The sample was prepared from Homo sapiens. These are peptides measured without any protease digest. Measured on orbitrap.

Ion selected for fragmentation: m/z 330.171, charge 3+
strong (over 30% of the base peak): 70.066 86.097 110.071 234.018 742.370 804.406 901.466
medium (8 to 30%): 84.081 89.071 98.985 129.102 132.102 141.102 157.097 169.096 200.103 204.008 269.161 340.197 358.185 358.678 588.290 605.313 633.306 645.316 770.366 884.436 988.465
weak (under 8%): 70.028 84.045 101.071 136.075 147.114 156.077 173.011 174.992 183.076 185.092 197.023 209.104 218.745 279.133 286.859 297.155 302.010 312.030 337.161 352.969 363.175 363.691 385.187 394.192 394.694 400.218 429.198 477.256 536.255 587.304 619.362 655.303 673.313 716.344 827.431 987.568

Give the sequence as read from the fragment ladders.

The neutral mass of the precursor (m/z 330.171, 3+) is 987.491 Da.

y ladder, read from the C-terminal end, beginning with water plus a proton (19.018):
y1 132.102: +113.084 = L/I
y2 269.161: +137.059 = H
y3 340.197: +71.036 = A
y4 477.256: +137.059 = H
y5 605.313: +128.057 = Q
y7 804.406: +199.093 = maybe A + Q; order not shown
y8 901.466: +97.060 = P
Intact peptide (MH+) less the final y ion: 87.03 = S

Putting the steps together: SP<199.093>QHAHL. This is not a full sequence. I and L are not distinguished.

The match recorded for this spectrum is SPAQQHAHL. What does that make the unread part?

199.093: AQ, 199.096 by calculation
Total: 987.489 Da calculated, 987.491 Da from the precursor.

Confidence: 99%
Interpreted peaks:
132.102: y1+
269.161: y2+
340.197: y3+
477.256: y4+
605.313: y5+
804.406: y7+
901.466: y8+
185.092: b2+
588.290: y5-NH3+
716.344: y6-NH3+
358.678: y6-NH3++
394.192: y7-NH3++
884.436: y8-NH3+
157.097: a2+
141.102: internal-PA-CO
169.096: internal-PA
200.103: internal-AQ
209.104: internal-HA
297.155: internal-PAQ
337.161: internal-QHA
633.306: internal-PAQQHA
70.066: imm. P
84.045: imm. Q-NH3
86.097: imm. L/I
101.071: imm. Q
110.071: imm. H